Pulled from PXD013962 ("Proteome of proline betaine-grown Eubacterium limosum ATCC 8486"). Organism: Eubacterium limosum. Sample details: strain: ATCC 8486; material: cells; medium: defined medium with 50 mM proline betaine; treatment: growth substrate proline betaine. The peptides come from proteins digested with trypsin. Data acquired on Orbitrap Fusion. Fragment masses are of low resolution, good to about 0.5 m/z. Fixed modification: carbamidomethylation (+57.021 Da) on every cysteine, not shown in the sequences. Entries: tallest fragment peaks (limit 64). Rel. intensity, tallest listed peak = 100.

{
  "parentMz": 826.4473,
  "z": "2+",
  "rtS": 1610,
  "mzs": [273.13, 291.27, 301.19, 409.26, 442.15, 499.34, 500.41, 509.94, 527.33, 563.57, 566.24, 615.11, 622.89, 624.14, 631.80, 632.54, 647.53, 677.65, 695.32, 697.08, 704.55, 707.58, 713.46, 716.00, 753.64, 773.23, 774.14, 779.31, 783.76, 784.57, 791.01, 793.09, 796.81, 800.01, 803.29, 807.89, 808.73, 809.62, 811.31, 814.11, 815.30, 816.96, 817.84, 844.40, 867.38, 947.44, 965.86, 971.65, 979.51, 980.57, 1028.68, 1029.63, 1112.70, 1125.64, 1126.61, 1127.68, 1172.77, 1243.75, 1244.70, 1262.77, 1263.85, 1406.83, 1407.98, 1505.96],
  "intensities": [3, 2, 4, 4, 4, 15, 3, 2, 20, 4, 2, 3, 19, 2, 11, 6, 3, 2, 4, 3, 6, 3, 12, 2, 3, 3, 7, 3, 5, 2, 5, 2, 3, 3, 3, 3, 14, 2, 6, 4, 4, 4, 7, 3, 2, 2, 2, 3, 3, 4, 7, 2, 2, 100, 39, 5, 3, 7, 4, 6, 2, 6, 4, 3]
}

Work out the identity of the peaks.
409.26 = y3 +YVK, 707.58 = y7, 808.73 = y8 +T, 971.65 = y9 +Y, 1028.68 = y10 +G, 1125.64 = y11 +P, 563.57 = y11++, 1262.77 = y12 +H, 631.80 = y12++, 713.46 = y13++ +Y, 527.33 = b4, 844.40 = b7 +PGY, 1172.77 = b11, 1243.75 = b12 +A, 1406.83 = b13 +Y, 1505.96 = b14 +V, 499.34 = a4, 809.62 = y8 isotope, 1029.63 = y10 isotope, 1126.61 = y11 isotope, 1263.85 = y12 isotope, 1407.98 = b13 isotope

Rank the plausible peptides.
LLYHPGYTGGIAYVK
Confidence: secure, 99%

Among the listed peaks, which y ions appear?
y3, y7, y8, y9, y10, y11, y12 and y13.

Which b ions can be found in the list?
b4, b7, b11, b12, b13 and b14.